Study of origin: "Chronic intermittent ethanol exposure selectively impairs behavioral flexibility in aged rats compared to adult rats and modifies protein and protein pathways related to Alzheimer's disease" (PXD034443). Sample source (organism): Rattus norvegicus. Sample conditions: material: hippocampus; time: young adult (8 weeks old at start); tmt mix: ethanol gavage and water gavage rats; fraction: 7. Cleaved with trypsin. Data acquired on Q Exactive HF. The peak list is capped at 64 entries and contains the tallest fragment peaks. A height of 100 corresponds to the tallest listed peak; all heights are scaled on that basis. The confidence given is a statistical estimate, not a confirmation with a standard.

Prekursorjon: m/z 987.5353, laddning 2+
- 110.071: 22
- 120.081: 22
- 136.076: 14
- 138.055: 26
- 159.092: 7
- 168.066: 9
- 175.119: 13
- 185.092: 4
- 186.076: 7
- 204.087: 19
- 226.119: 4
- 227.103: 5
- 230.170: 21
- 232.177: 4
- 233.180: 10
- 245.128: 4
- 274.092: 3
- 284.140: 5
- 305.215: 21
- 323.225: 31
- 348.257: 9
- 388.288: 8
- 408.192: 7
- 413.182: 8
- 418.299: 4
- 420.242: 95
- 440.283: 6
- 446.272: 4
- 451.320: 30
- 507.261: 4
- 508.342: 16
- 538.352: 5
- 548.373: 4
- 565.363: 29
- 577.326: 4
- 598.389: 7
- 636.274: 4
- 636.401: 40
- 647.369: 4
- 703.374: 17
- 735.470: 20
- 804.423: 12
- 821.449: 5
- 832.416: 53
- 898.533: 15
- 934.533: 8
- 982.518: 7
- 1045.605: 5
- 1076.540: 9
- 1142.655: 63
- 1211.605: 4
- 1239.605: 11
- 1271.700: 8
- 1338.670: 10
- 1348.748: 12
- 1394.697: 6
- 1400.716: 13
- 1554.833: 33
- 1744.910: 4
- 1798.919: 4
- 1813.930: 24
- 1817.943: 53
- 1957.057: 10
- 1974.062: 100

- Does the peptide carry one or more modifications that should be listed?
  Yes, the peptide has a TMTpro tag on the N-terminus and a TMTpro tag on K12.

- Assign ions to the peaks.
  451.32 y1 +K(+304.21); 508.34 y2 +G; 565.36 y3 +G; 636.40 y4 +A; 735.47 y5 +V; 898.53 y6 +Y; 1045.61 y7 +F; 1142.66 y8 +P; 1271.70 y9 +E; 1554.83 y11 +PW; 420.24 b1 +(+304.21)-D; 703.37 b3 +PW; 832.42 b4 +E; 1076.54 b6 +PF; 1239.61 b7 +Y; 1338.67 b8 +V; 804.42 a4; 1211.61 a7; 1974.06 parent; 227.10 internal-EP; 245.13 internal-PF; 284.14 internal-PW; 408.19 internal-PFY; 413.18 internal-PWE; 507.26 internal-PFYV; 120.08 imm(F); 136.08 imm(Y); 159.09 imm(W); 305.22 cleaved tag

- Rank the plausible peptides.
  (+304.21)-DPWEPFYVAGGK(+304.21)
Match confidence: very high, 99%

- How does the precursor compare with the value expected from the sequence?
  With a calculated m/z of 987.5345, the error comes to +0.8 ppm.

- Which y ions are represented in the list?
  y1, y2, y3, y4, y5, y6, y7, y8, y9 and y11.

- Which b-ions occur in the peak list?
  b1, b3, b4, b6, b7 and b8.

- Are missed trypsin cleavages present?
  No site was missed.